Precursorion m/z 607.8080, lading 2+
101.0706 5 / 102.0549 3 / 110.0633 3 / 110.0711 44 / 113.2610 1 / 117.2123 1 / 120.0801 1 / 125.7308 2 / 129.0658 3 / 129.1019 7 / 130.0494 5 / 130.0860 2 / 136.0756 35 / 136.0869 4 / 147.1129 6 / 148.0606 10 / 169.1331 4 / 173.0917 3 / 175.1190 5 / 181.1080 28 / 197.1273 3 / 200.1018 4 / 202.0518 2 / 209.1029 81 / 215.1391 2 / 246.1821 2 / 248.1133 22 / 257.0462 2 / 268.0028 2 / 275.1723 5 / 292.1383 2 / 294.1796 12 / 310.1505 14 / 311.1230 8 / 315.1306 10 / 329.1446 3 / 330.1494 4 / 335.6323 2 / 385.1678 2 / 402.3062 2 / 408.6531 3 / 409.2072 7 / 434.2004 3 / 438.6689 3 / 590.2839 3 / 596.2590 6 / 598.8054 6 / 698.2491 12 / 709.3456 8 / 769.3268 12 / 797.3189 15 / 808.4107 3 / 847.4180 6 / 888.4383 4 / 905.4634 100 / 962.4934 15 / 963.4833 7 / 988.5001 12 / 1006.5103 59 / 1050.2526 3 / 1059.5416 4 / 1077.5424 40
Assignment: HATPVLNC[Carbamidomethyl]FR - 99%
Modifications: carbamidomethylation on C8 | Formula: C53H83N17O14S | Mass error: -1.0 ppm | Intensity explained: 62%
Matched peaks:
Imm-H 110.0711
Imm-F 120.0801
int PV-CO 169.1331
int AT 173.0917
y1 175.1190
a2 181.1080
int PV 197.1273
b2 209.1029
b3-H2O 292.1383
b3 310.1505
y4 596.2590
precursor-H2O²⁺ 598.8054
y5 709.3456
y6 808.4107
y7-NH3 888.4383
y7 905.4634
y8-H2O 988.5001
y8 1006.5103
y9-H2O 1059.5416
y9 1077.5424

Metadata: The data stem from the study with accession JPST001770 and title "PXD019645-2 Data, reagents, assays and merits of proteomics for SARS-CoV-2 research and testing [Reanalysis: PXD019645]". Cell line proteomes, deep-scale with peptide fractionation; LC-MS/MS on an Orbitrap Fusion Lumos; reanalysed with MaxQuant. For digestion, trypsin was used. Run on Orbitrap Fusion Lumos.